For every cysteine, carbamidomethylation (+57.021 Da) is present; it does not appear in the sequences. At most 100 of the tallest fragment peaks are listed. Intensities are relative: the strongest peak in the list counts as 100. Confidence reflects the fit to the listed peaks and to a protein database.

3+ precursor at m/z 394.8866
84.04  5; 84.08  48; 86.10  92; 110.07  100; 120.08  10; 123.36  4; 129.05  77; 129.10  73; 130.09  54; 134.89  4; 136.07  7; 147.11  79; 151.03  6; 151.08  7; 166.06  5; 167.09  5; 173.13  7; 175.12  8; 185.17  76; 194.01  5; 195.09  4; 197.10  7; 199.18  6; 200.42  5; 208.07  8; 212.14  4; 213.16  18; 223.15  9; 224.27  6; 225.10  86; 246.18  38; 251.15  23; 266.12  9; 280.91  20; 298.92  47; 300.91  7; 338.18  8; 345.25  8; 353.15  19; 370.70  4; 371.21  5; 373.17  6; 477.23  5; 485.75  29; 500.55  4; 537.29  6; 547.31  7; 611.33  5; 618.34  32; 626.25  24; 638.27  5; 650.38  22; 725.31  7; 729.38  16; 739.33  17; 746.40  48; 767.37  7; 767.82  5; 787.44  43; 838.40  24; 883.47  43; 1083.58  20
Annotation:
147.11,y1+
246.18,y2+
345.25,y3+
173.13,y3++
547.31,y5+
618.34,y6+
746.40,y7+
883.47,y8+
485.75,y9++
1083.58,y10+
213.16,b2+
838.40,b8+
129.10,y1-H2O+
130.09,y1-NH3+
729.38,y7-NH3+
185.17,a2+
197.10,int SH-CO
225.10,int SH
266.12,int HQ
338.18,int LSH
353.15,int SHQ
373.17,int ASDV
84.04,Q-NH3 immonium
84.08,K-NH3 immonium
86.10,L/I immonium
110.07,H immonium
Likeliest peptide: VLSHQASDVVK (near certain, 99%)
Elemental formula: C51H87N15O17 | Theoretical neutral mass: 1181.6404 Da | Precursor error: -2.1 ppm | Bond coverage: 9 of 10 | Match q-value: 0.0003 | Order taken from the database: S7-D8

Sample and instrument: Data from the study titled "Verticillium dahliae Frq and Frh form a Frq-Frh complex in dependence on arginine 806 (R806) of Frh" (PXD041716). The sample was prepared from Verticillium dahliae JR2. Mycelia grown 2 days in simulated xylem medium in light; GFP-trap pull-down; chloroform-methanol extraction; trypsin digestion with RapiGest; StageTip cleanup; LC-MS/MS on Q Exactive HF (HCD); MaxQuant/Perseus label-free analysis. Sample details: strain: JR2; material: mycelium; medium: simulated xylem medium; time: 2 days; extract: GFP pull-down eluate. Proteins were digested with trypsin. The data come from Q Exactive HF. Peaks come from MaxQuant's processed lists, in which most multiply charged fragments are given as 1+.